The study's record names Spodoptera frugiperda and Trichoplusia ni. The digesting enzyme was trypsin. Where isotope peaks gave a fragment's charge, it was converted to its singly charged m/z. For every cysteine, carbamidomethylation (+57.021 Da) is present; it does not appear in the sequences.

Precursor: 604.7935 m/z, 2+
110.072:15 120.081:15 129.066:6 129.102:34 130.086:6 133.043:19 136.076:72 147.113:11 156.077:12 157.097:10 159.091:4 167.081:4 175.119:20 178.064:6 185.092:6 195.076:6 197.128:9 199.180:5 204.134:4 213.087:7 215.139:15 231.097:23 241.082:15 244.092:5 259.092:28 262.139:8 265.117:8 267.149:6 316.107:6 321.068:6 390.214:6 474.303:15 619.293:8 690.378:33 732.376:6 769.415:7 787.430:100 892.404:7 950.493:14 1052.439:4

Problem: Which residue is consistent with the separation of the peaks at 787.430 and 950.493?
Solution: The separation is 163.063, consistent with tyrosine (Y) at residue mass 163.063.

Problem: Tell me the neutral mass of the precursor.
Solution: 1207.572 Da, obtained as 2 × (m/z − 1.00728).

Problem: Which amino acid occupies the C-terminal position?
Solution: R, that is, arginine.

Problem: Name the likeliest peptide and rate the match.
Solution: EEYPSESLVR (0.99)

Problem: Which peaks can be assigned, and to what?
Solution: 136.08 = immonium Y, 157.10 = int. PS-CO, 167.08 = int. PS-H2O, 175.12 = y1, 185.09 = int. PS, 231.10 = a2, 241.08 = b2-H2O, 259.09 = b2, 474.30 = y4, 690.38 = y6, 769.42 = y7-H2O, 787.43 = y7, 950.49 = y8

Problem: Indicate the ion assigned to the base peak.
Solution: m/z 787.430 is y7: the last 7 residues (PSESLVR), charge 1+.

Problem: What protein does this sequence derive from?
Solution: Uncharacterized protein LOC118271831 (LOC118271831, A0A9R0D820, Spodoptera frugiperda), residues 289 to 298.